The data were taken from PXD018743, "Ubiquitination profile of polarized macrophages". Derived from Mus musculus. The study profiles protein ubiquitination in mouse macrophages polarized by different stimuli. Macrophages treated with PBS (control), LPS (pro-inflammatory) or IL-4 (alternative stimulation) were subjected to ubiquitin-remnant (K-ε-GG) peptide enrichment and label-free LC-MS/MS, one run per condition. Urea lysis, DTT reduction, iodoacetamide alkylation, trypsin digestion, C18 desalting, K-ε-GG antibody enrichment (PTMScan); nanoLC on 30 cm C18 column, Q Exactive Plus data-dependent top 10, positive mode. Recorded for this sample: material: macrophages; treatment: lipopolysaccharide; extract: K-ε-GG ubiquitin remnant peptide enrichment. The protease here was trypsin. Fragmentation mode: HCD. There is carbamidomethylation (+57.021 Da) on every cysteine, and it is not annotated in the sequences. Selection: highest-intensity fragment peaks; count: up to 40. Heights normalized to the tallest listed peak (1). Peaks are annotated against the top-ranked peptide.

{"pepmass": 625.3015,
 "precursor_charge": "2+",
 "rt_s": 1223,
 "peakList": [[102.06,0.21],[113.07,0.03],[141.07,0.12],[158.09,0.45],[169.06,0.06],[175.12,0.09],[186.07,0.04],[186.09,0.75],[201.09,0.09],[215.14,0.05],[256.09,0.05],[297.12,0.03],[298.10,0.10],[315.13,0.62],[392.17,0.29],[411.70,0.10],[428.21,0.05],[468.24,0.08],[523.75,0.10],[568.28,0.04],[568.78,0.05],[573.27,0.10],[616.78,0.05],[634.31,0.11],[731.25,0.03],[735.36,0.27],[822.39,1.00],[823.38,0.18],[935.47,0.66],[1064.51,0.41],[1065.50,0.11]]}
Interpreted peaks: 175.12 (y1+ +R), 392.17 (y3+ +GC), 634.31 (y4+ +K[+114.0429]), 735.36 (y5+ +T), 822.39 (y6+ +S), 411.70 (y6++), 935.47 (y7+ +L), 468.24 (y7++), 1064.51 (y8+ +E), 568.28 (y9++ +A), 186.09 (b2+ +NA), 315.13 (b3+ +E), 428.21 (b4+ +L), 523.75 (y8-H2O++), 169.06 (b2-NH3+), 297.12 (b3-H2O+), 298.10 (b3-NH3+), 158.09 (a2+), 616.78 (precursor-NH3++), 201.09 (internal-AE), 102.06 (imm E), 568.78 (y9++ M+1)
Possible sequences:
#1 NAELSTK[+114.0429]GCR: firm
Monoisotopic mass: 1248.5881 Da; Error: +0.3 ppm; Share of listed intensity explained: 89%